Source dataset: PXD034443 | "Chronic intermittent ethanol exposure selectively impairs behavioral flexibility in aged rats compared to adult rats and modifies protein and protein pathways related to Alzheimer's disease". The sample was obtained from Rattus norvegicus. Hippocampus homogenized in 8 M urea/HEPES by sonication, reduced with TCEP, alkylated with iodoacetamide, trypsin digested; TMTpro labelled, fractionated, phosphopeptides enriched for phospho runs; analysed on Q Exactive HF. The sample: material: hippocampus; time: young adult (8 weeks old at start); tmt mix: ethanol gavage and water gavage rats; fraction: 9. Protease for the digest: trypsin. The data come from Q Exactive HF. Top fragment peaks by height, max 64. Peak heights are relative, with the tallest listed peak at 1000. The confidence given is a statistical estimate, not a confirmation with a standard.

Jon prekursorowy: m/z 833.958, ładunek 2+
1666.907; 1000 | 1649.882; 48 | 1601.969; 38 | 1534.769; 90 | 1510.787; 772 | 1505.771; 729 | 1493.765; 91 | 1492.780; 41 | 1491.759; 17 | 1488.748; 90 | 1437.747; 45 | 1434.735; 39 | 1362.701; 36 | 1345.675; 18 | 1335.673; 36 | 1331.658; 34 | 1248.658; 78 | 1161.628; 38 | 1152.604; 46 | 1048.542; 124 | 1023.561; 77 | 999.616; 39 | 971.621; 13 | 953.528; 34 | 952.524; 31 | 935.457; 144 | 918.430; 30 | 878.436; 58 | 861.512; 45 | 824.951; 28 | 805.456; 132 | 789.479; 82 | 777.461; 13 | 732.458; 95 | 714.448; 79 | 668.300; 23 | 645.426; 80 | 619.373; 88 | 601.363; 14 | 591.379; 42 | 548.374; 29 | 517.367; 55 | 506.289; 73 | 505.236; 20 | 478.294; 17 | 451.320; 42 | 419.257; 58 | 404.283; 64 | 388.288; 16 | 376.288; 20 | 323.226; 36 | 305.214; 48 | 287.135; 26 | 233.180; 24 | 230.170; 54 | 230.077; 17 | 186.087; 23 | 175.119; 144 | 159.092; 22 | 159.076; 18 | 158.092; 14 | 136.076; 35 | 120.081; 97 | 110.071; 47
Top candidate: (tmtpro)-NSILGPLYSQDR (99%)
Modified residues: a TMTpro tag on the N-terminus; Elemental formula: C67[13C]7H120N18[15N]2O23; Calculated mass: 1665.9011 Da; Share of listed intensity explained: 43%; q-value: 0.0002
Fragment ions:
* 136.076 = Y immonium
* 158.092 = y1-NH3
* 175.119 = y1
* 305.214 = tag ion
* 419.257 = b1
* 478.294 = a2
* 505.236 = y4
* 506.289 = b2
* 591.379 = a3
* 601.363 = b3-H2O
* 619.373 = b3
* 668.300 = y5
* 714.448 = b4-H2O
* 732.458 = b4
* 789.479 = b5
* 824.951 = parent-H2O++
* 878.436 = y7
* 918.430 = y8-NH3
* 935.457 = y8
* 971.621 = a7
* 999.616 = b7
* 1048.542 = y9
* 1161.628 = y10
* 1248.658 = y11
* 1666.907 = parent